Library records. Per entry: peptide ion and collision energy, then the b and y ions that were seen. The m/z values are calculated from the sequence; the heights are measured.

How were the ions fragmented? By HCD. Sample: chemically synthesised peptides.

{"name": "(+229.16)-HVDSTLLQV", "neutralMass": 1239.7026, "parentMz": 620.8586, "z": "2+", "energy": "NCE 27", "peak_list": [[246.145, 539, "y2+"], [359.229, 140, "y3+"], [385.206, 370, "b5++"], [441.748, 999, "b6++"], [498.290, 500, "b7++"], [562.319, 460, "b8++"], [581.324, 110, "b3+"], [769.404, 340, "b5+"], [882.488, 949, "b6+"], [995.572, 939, "b7+"]]}

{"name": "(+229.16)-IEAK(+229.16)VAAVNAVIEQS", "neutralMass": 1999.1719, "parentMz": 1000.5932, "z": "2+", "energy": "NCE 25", "peak_list": [[234.108, 80, "y2+"], [343.254, 40, "b1+"], [363.151, 50, "y3+"], [472.297, 30, "b2+"], [476.235, 60, "y4+"], [571.371, 30, "b7++"], [575.304, 20, "y5+"], [620.905, 90, "b8++"], [646.341, 10, "y6+"], [677.927, 100, "b9++"], [713.445, 310, "b10++"], [760.384, 40, "y7+"], [762.979, 999, "b11++"], [819.521, 919, "b12++"], [859.452, 20, "y8+"], [884.043, 819, "b13++"], [900.592, 30, "b4+"], [948.072, 699, "b14++"], [1070.697, 50, "b6+"], [1141.734, 50, "b7+"], [1240.803, 80, "b8+"], [1354.846, 20, "b9+"], [1425.883, 30, "b10+"], [1524.951, 40, "b11+"], [1638.035, 30, "b12+"], [1767.078, 10, "b13+"]]}

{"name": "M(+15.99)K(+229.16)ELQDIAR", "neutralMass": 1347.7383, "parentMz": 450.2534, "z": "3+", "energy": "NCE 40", "peak_list": [[175.119, 999, "y1+"], [246.156, 220, "y2+"], [253.154, 40, "b2++"], [317.675, 220, "b3++"], [359.240, 470, "y3+"], [438.247, 10, "b5++"], [474.267, 310, "y4+"], [505.301, 260, "b2+"], [552.302, 20, "b7++"], [602.326, 330, "y5+"], [634.343, 110, "b3+"], [715.410, 110, "y6+"], [844.452, 50, "y7+"]]}

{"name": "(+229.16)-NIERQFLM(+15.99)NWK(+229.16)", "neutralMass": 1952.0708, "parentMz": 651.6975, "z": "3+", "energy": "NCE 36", "peak_list": [[344.213, 389, "b1+"], [371.724, 527, "b4++"], [376.276, 999, "y1+"], [412.220, 28, "y4++"], [435.753, 166, "b5++"], [457.297, 389, "b2+"], [509.288, 278, "b6++"], [562.355, 749, "y2+"], [565.830, 833, "b7++"], [586.340, 527, "b3+"], [639.347, 111, "b8++"], [676.398, 805, "y3+"], [684.376, 83, "y8++"], [696.369, 166, "b9++"], [742.441, 222, "b4+"], [748.898, 111, "y9++"], [789.408, 83, "b10++"], [805.440, 111, "y10++"], [823.433, 194, "y4+"], [936.517, 83, "y5+"], [1017.568, 83, "b6+"], [1083.586, 28, "y6+"], [1130.652, 166, "b7+"], [1211.644, 28, "y7+"]]}

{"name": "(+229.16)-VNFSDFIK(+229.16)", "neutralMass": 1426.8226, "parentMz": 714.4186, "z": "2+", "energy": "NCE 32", "peak_list": [[329.239, 629, "b1+"], [376.276, 719, "y1+"], [443.282, 320, "b2+"], [489.360, 190, "y2+"], [590.350, 210, "b3+"], [636.428, 949, "y3+"], [677.382, 120, "b4+"], [751.455, 170, "y4+"], [792.409, 999, "b5+"], [838.487, 300, "y5+"], [939.477, 290, "b6+"], [985.556, 190, "y6+"], [1052.561, 270, "b7+"], [1099.599, 549, "y7+"]]}